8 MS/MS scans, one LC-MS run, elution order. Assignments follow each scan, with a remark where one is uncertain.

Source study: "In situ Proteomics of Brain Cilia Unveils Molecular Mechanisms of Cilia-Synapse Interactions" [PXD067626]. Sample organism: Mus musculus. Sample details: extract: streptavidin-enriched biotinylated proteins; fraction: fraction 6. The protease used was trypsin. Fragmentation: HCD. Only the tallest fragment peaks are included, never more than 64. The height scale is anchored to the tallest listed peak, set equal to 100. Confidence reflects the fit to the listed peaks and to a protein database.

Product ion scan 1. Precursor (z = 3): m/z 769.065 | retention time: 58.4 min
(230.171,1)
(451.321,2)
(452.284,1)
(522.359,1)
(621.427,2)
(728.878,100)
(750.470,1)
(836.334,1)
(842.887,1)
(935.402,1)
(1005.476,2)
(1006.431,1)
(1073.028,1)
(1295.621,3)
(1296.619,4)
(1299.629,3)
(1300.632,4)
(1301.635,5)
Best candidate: [TMTpro]-MC[Carbamidomethyl]TLASSEFSHEAVK[TMTpro] - 60% / another sequence or form - 40%
Fragment annotation:
(230.171,1) <?>
(451.321,2) <y1>
(452.284,1) <?>
(522.359,1) <?>
(621.427,2) <y3>
(728.878,100) <?>
(750.470,1) <y4>
(836.334,1) <?>
(842.887,1) <b12++>
(935.402,1) <?>
(1005.476,2) <?>
(1006.431,1) <?>
(1073.028,1) <?>
(1295.621,3) <?>
(1296.619,4) <?>
(1299.629,3) <?>
(1300.632,4) <?>
(1301.635,5) <?>

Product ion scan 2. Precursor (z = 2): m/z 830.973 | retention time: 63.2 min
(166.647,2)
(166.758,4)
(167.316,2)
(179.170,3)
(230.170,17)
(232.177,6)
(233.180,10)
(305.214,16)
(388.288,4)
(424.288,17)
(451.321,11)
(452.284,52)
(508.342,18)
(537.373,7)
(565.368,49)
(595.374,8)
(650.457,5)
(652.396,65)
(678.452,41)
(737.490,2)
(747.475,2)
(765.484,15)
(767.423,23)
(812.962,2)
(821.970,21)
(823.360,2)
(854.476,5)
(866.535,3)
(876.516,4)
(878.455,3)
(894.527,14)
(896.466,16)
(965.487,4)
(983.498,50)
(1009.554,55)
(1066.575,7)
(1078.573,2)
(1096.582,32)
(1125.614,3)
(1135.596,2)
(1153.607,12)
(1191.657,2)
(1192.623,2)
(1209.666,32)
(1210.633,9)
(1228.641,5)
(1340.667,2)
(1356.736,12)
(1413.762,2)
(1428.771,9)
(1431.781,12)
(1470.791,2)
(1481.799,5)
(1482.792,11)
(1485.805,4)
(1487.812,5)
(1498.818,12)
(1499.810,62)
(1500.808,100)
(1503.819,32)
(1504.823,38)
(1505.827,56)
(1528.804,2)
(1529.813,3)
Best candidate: [TMTpro]-FLLSEDGSGK[TMTpro] - 99%
Molecular formula: C62[13C]14H123N13[15N]4O23
Fragment annotation:
(166.647,2) <?>
(166.758,4) <?>
(167.316,2) <?>
(179.170,3) <?>
(230.170,17) <?>
(232.177,6) <?>
(233.180,10) <?>
(305.214,16) <cleaved tag>
(388.288,4) <?>
(424.288,17) <a1>
(451.321,11) <y1>
(452.284,52) <b1>
(508.342,18) <y2>
(537.373,7) <a2>
(565.368,49) <b2>
(595.374,8) <y3>
(650.457,5) <a3>
(652.396,65) <y4>
(678.452,41) <b3>
(737.490,2) <a4>
(747.475,2) <b4-H2O>
(765.484,15) <b4>
(767.423,23) <y5>
(812.962,2) <?>
(821.970,21) <precursor-H2O++>
(823.360,2) <?>
(854.476,5) <?>
(866.535,3) <a5>
(876.516,4) <b5-H2O>
(878.455,3) <y6-H2O>
(894.527,14) <b5>
(896.466,16) <y6>
(965.487,4) <y7-H2O>
(983.498,50) <y7>
(1009.554,55) <b6>
(1066.575,7) <b7>
(1078.573,2) <y8-H2O>
(1096.582,32) <y8>
(1125.614,3) <a8>
(1135.596,2) <b8-H2O>
(1153.607,12) <b8>
(1191.657,2) <y9-H2O>
(1192.623,2) <b9-H2O>
(1209.666,32) <y9>
(1210.633,9) <b9>
(1228.641,5) <?>
(1340.667,2) <?>
(1356.736,12) <?>
(1413.762,2) <?>
(1428.771,9) <?>
(1431.781,12) <?>
(1470.791,2) <?>
(1481.799,5) <?>
(1482.792,11) <?>
(1485.805,4) <?>
(1487.812,5) <?>
(1498.818,12) <?>
(1499.810,62) <?>
(1500.808,100) <?>
(1503.819,32) <?>
(1504.823,38) <?>
(1505.827,56) <?>
(1528.804,2) <?>
(1529.813,3) <?>

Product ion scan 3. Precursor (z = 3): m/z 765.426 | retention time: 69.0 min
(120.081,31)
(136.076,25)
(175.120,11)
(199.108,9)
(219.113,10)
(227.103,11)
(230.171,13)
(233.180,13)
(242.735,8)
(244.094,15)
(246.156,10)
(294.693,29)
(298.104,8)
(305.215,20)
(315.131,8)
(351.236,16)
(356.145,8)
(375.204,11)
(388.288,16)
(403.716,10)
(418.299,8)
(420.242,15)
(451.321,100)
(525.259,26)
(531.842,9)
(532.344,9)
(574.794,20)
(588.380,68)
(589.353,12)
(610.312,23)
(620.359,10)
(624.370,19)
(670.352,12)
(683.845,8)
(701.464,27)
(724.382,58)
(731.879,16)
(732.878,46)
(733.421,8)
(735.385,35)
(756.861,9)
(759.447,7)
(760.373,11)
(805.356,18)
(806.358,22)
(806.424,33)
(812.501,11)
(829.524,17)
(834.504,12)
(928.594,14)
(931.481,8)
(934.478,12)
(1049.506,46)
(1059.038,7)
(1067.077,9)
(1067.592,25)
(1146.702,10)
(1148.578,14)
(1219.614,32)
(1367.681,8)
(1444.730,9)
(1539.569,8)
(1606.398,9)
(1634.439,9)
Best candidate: [TMTpro]-DLSDAQDVAFVQLHK[TMTpro] - 99%
Molecular formula: C90[13C]14H166N22[15N]4O31
Fragment annotation:
(120.081,31) <Imm-F>
(136.076,25) <?>
(175.120,11) <?>
(199.108,9) <?>
(219.113,10) <int. AF>
(227.103,11) <?>
(230.171,13) <?>
(233.180,13) <?>
(242.735,8) <?>
(244.094,15) <int. QD>
(246.156,10) <?>
(294.693,29) <y2++>
(298.104,8) <?>
(305.215,20) <cleaved tag>
(315.131,8) <int. DAQ>
(351.236,16) <y3++>
(356.145,8) <?>
(375.204,11) <int. FVQ>
(388.288,16) <?>
(403.716,10) <?>
(418.299,8) <?>
(420.242,15) <b1>
(451.321,100) <y1>
(525.259,26) <?>
(531.842,9) <?>
(532.344,9) <?>
(574.794,20) <?>
(588.380,68) <y2>
(589.353,12) <?>
(610.312,23) <?>
(620.359,10) <b3>
(624.370,19) <?>
(670.352,12) <?>
(683.845,8) <?>
(701.464,27) <y3>
(724.382,58) <?>
(731.879,16) <?>
(732.878,46) <?>
(733.421,8) <?>
(735.385,35) <b4>
(756.861,9) <?>
(759.447,7) <?>
(760.373,11) <?>
(805.356,18) <?>
(806.358,22) <?>
(806.424,33) <b5>
(812.501,11) <y4-NH3>
(829.524,17) <y4>
(834.504,12) <?>
(928.594,14) <y5>
(931.481,8) <?>
(934.478,12) <b6>
(1049.506,46) <b7>
(1059.038,7) <?>
(1067.077,9) <?>
(1067.592,25) <?>
(1146.702,10) <y7>
(1148.578,14) <b8>
(1219.614,32) <b9>
(1367.681,8) <?>
(1444.730,9) <?>
(1539.569,8) <?>
(1606.398,9) <?>
(1634.439,9) <?>

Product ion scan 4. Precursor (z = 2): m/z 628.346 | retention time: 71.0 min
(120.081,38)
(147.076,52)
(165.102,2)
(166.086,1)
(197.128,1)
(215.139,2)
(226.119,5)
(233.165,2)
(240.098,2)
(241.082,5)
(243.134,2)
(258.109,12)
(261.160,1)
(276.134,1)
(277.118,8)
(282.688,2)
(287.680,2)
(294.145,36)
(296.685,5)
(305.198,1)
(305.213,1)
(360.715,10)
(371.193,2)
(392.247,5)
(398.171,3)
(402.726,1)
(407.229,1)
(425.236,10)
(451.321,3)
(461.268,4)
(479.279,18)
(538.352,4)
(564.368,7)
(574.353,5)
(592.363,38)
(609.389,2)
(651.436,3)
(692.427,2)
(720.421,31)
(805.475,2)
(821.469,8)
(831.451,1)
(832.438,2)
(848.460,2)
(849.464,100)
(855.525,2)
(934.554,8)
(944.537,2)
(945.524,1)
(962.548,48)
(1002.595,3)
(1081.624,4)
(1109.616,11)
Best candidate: [TMTpro]-SSIQELFQ - 99%
Molecular formula: C50[13C]7H91N11[15N]2O18
Fragment annotation:
(120.081,38) <Imm-F>
(147.076,52) <y1>
(165.102,2) <?>
(166.086,1) <?>
(197.128,1) <?>
(215.139,2) <int. EL-CO>
(226.119,5) <?>
(233.165,2) <int. LF-CO>
(240.098,2) <int. QE-H2O>
(241.082,5) <?>
(243.134,2) <int. EL>
(258.109,12) <int. QE>
(261.160,1) <int. LF>
(276.134,1) <y2-H2O>
(277.118,8) <y2-NH3>
(282.688,2) <?>
(287.680,2) <?>
(294.145,36) <y2>
(296.685,5) <?>
(305.198,1) <?>
(305.213,1) <cleaved tag>
(360.715,10) <?>
(371.193,2) <int. IQE>
(392.247,5) <b1>
(398.171,3) <?>
(402.726,1) <?>
(407.229,1) <y3>
(425.236,10) <?>
(451.321,3) <?>
(461.268,4) <b2-H2O>
(479.279,18) <b2>
(538.352,4) <?>
(564.368,7) <a3>
(574.353,5) <b3-H2O>
(592.363,38) <b3>
(609.389,2) <?>
(651.436,3) <?>
(692.427,2) <a4>
(720.421,31) <b4>
(805.475,2) <?>
(821.469,8) <a5>
(831.451,1) <b5-H2O>
(832.438,2) <b5-NH3>
(848.460,2) <?>
(849.464,100) <b5>
(855.525,2) <?>
(934.554,8) <a6>
(944.537,2) <b6-H2O>
(945.524,1) <b6-NH3>
(962.548,48) <b6>
(1002.595,3) <?>
(1081.624,4) <a7>
(1109.616,11) <b7>

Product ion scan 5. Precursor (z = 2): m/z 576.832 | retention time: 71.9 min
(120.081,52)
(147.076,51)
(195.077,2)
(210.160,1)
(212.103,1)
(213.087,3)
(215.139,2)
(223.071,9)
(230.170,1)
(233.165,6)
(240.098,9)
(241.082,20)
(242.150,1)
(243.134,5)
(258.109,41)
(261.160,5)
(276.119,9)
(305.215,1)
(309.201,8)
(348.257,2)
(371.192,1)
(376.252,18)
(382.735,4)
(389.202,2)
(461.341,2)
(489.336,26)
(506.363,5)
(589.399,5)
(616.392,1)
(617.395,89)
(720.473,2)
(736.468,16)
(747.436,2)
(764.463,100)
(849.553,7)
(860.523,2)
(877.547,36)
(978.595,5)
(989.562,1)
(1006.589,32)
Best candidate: [TMTpro]-ALQFLEQ - 99%
Molecular formula: C47[13C]7H86N10[15N]2O15
Fragment annotation:
(120.081,52) <Imm-F>
(147.076,51) <y1>
(195.077,2) <?>
(210.160,1) <?>
(212.103,1) <?>
(213.087,3) <?>
(215.139,2) <int. LE-CO>
(223.071,9) <?>
(230.170,1) <?>
(233.165,6) <int. FL-CO>
(240.098,9) <?>
(241.082,20) <?>
(242.150,1) <int. LQ>
(243.134,5) <int. LE>
(258.109,41) <y2-H2O>
(261.160,5) <int. FL>
(276.119,9) <y2>
(305.215,1) <cleaved tag>
(309.201,8) <?>
(348.257,2) <a1>
(371.192,1) <y3-H2O>
(376.252,18) <b1>
(382.735,4) <?>
(389.202,2) <y3>
(461.341,2) <a2>
(489.336,26) <b2>
(506.363,5) <?>
(589.399,5) <a3>
(616.392,1) <?>
(617.395,89) <b3>
(720.473,2) <?>
(736.468,16) <a4>
(747.436,2) <b4-NH3>
(764.463,100) <b4>
(849.553,7) <a5>
(860.523,2) <b5-NH3>
(877.547,36) <b5>
(978.595,5) <a6>
(989.562,1) <b6-NH3>
(1006.589,32) <b6>

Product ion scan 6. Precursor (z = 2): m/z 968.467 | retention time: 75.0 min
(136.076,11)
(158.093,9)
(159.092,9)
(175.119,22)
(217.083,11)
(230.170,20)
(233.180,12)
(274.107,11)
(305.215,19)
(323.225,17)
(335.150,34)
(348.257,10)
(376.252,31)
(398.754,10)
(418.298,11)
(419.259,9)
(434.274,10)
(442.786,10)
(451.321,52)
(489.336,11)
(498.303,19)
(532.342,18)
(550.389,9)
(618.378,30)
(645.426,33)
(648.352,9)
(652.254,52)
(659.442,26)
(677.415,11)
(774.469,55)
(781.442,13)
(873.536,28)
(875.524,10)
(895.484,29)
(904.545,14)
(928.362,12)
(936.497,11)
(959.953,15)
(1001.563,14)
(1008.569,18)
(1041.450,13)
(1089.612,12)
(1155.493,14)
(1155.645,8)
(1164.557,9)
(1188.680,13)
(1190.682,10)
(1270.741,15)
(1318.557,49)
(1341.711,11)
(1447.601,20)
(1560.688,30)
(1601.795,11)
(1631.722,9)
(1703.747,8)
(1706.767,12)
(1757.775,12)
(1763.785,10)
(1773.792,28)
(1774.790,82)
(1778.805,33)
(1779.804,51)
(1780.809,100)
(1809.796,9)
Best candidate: [TMTpro]-ALEYNIFEGMEC[Carbamidomethyl]R - 99%
Molecular formula: C78[13C]7H131N19[15N]2O26S2
Fragment annotation:
(136.076,11) <Imm-Y>
(158.093,9) <y1-NH3>
(159.092,9) <?>
(175.119,22) <y1>
(217.083,11) <?>
(230.170,20) <?>
(233.180,12) <?>
(274.107,11) <?>
(305.215,19) <cleaved tag>
(323.225,17) <?>
(335.150,34) <y2>
(348.257,10) <a1>
(376.252,31) <b1>
(398.754,10) <?>
(418.298,11) <?>
(419.259,9) <?>
(434.274,10) <?>
(442.786,10) <?>
(451.321,52) <?>
(489.336,11) <b2>
(498.303,19) <?>
(532.342,18) <?>
(550.389,9) <?>
(618.378,30) <b3>
(645.426,33) <?>
(648.352,9) <?>
(652.254,52) <y5>
(659.442,26) <?>
(677.415,11) <?>
(774.469,55) <?>
(781.442,13) <b4>
(873.536,28) <?>
(875.524,10) <?>
(895.484,29) <b5>
(904.545,14) <?>
(928.362,12) <y7>
(936.497,11) <?>
(959.953,15) <precursor-NH3++>
(1001.563,14) <?>
(1008.569,18) <b6>
(1041.450,13) <y8>
(1089.612,12) <?>
(1155.493,14) <y9>
(1155.645,8) <b7>
(1164.557,9) <?>
(1188.680,13) <?>
(1190.682,10) <?>
(1270.741,15) <?>
(1318.557,49) <y10>
(1341.711,11) <b9>
(1447.601,20) <y11>
(1560.688,30) <y12>
(1601.795,11) <b11>
(1631.722,9) <?>
(1703.747,8) <?>
(1706.767,12) <?>
(1757.775,12) <?>
(1763.785,10) <?>
(1773.792,28) <?>
(1774.790,82) <?>
(1778.805,33) <?>
(1779.804,51) <?>
(1780.809,100) <?>
(1809.796,9) <?>

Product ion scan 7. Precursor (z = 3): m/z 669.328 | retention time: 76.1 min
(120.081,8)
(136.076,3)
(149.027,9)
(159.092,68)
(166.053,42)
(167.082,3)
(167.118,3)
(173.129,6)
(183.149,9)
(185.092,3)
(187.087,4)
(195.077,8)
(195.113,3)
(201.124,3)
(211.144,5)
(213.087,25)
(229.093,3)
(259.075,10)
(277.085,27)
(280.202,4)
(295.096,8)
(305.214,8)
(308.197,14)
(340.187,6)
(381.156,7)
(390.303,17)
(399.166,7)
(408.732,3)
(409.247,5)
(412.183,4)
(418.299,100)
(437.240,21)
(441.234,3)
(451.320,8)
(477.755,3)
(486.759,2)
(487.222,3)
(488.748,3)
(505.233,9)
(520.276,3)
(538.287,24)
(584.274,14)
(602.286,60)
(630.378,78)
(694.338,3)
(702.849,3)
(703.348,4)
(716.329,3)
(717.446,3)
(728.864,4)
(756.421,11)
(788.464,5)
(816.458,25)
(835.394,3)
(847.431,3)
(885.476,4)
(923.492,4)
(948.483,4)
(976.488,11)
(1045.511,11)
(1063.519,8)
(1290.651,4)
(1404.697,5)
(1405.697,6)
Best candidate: [TMTpro]-IPDWC[Carbamidomethyl]SLNNPPLEM[Oxidation] - 99%
Molecular formula: C82[13C]7H137N19[15N]2O27S2
Fragment annotation:
(120.081,8) <?>
(136.076,3) <?>
(149.027,9) <?>
(159.092,68) <Imm-W>
(166.053,42) <y1>
(167.082,3) <?>
(167.118,3) <int. PP-CO>
(173.129,6) <int. SL-CO>
(183.149,9) <int. PL-CO>
(185.092,3) <int. PD-CO>
(187.087,4) <?>
(195.077,8) <?>
(195.113,3) <int. PP>
(201.124,3) <int. SL>
(211.144,5) <int. PL>
(213.087,25) <int. PD>
(229.093,3) <int. NN>
(259.075,10) <?>
(277.085,27) <y2-H2O>
(280.202,4) <?>
(295.096,8) <y2>
(305.214,8) <cleaved tag>
(308.197,14) <int. PPL>
(340.187,6) <int. PLE>
(381.156,7) <?>
(390.303,17) <a1>
(399.166,7) <int. PDW>
(408.732,3) <?>
(409.247,5) <?>
(412.183,4) <?>
(418.299,100) <b1>
(437.240,21) <int. PPLE>
(441.234,3) <y4-CH4SO>
(451.320,8) <?>
(477.755,3) <?>
(486.759,2) <?>
(487.222,3) <y4-H2O>
(488.748,3) <?>
(505.233,9) <y4>
(520.276,3) <?>
(538.287,24) <y5-CH4SO>
(584.274,14) <y5-H2O>
(602.286,60) <y5>
(630.378,78) <b3>
(694.338,3) <?>
(702.849,3) <?>
(703.348,4) <?>
(716.329,3) <y6>
(717.446,3) <?>
(728.864,4) <?>
(756.421,11) <?>
(788.464,5) <a4>
(816.458,25) <b4>
(835.394,3) <?>
(847.431,3) <?>
(885.476,4) <?>
(923.492,4) <?>
(948.483,4) <?>
(976.488,11) <b5>
(1045.511,11) <b6-H2O>
(1063.519,8) <b6>
(1290.651,4) <b8>
(1404.697,5) <b9>
(1405.697,6) <b9 iso1>

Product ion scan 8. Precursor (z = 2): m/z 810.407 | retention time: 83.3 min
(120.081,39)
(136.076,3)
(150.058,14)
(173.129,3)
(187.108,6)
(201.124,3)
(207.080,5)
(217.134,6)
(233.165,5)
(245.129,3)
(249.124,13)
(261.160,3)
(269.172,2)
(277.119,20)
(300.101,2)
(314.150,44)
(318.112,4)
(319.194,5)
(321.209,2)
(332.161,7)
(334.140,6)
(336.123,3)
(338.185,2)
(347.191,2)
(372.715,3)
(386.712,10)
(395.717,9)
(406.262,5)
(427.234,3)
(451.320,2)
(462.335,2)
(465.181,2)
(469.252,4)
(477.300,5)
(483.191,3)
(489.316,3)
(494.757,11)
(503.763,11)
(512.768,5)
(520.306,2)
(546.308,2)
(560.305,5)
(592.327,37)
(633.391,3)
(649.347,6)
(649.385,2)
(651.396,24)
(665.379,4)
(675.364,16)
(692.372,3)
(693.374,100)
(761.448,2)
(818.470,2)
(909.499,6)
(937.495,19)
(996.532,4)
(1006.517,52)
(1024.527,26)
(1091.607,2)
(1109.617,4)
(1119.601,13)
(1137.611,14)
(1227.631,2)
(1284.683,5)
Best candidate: [TMTpro]-TADTPFSLFEGM - 90%
Molecular formula: C67[13C]7H111N13[15N]2O23S
Fragment annotation:
(120.081,39) <Imm-F>
(136.076,3) <?>
(150.058,14) <y1>
(173.129,3) <int. SL-CO>
(187.108,6) <?>
(201.124,3) <int. SL>
(207.080,5) <y2>
(217.134,6) <int. PF-CO>
(233.165,5) <int. LF-CO>
(245.129,3) <int. PF>
(249.124,13) <int. FE-CO>
(261.160,3) <int. LF>
(269.172,2) <?>
(277.119,20) <int. FE>
(300.101,2) <?>
(314.150,44) <int. PFS-H2O>
(318.112,4) <y3-H2O>
(319.194,5) <?>
(321.209,2) <?>
(332.161,7) <int. PFS>
(334.140,6) <int. FEG>
(336.123,3) <y3>
(338.185,2) <?>
(347.191,2) <?>
(372.715,3) <?>
(386.712,10) <?>
(395.717,9) <?>
(406.262,5) <b1>
(427.234,3) <?>
(451.320,2) <?>
(462.335,2) <?>
(465.181,2) <y4-H2O>
(469.252,4) <?>
(477.300,5) <b2>
(483.191,3) <y4>
(489.316,3) <?>
(494.757,11) <?>
(503.763,11) <?>
(512.768,5) <?>
(520.306,2) <?>
(546.308,2) <?>
(560.305,5) <?>
(592.327,37) <b3>
(633.391,3) <?>
(649.347,6) <?>
(649.385,2) <?>
(651.396,24) <?>
(665.379,4) <a4>
(675.364,16) <b4-H2O>
(692.372,3) <?>
(693.374,100) <b4>
(761.448,2) <?>
(818.470,2) <?>
(909.499,6) <a6>
(937.495,19) <b6>
(996.532,4) <a7>
(1006.517,52) <b7-H2O>
(1024.527,26) <b7>
(1091.607,2) <?>
(1109.617,4) <a8>
(1119.601,13) <b8-H2O>
(1137.611,14) <b8>
(1227.631,2) <?>
(1284.683,5) <b9>